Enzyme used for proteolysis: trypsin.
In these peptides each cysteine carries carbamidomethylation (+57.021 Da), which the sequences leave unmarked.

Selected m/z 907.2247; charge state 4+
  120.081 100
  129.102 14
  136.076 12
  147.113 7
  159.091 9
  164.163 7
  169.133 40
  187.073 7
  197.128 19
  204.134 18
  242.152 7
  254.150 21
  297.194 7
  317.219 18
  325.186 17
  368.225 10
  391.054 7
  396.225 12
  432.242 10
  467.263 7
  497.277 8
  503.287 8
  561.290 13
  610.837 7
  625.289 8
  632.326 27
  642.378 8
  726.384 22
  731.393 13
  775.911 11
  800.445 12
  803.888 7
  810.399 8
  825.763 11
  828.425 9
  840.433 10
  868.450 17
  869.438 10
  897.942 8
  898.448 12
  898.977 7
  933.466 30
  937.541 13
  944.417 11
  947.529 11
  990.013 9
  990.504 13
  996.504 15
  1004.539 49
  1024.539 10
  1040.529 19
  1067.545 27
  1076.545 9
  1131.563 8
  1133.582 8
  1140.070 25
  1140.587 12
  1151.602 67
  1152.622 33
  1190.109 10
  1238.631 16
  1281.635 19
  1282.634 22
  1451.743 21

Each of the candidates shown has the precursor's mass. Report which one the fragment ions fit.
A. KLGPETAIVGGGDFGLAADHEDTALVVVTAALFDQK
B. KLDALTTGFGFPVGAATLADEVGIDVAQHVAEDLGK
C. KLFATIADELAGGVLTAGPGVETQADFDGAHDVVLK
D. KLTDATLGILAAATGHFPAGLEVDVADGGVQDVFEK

Answer: B
Count of matched b and y ions: 2 for A, 26 for B, 1 for C and 4 for D.

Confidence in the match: 0.99
Fragment annotation:
* 120.08 = imm F
* 129.10 = y(1)-H2O
* 147.11 = y(1)
* 169.13 = int PV-CO
* 187.07 = int DA
* 197.13 = int PV
* 204.13 = y(2)
* 254.15 = int PVG
* 317.22 = y(3)
* 325.19 = int PVGA
* 396.23 = int PVGAA
* 432.24 = y(4)
* 561.29 = y(5)
* 632.33 = y(6)
* 642.38 = b(6)
* 726.38 = y(14)(2+)
* 731.39 = y(7)
* 775.91 = y(15)(2+)
* 800.45 = b(8)
* 825.76 = y(25)(3+)
* 840.43 = y(16)(2+)
* 868.45 = y(8)
* 897.94 = y(17)(2+)
* 898.45 = y(17)(2+) isotope
* 933.47 = y(18)(2+)
* 947.53 = b(9)
* 990.01 = y(19)(2+)
* 996.50 = y(9)
* 1004.54 = b(10)
* 1040.53 = y(20)(2+)
* 1067.55 = y(10)
* 1131.56 = y(23)-NH3(2+)
* 1133.58 = b(11)-H2O
* 1140.07 = y(23)(2+)
* 1151.60 = b(11)
* 1281.64 = y(12)
* 1282.63 = y(12) isotope
* 1451.74 = y(14)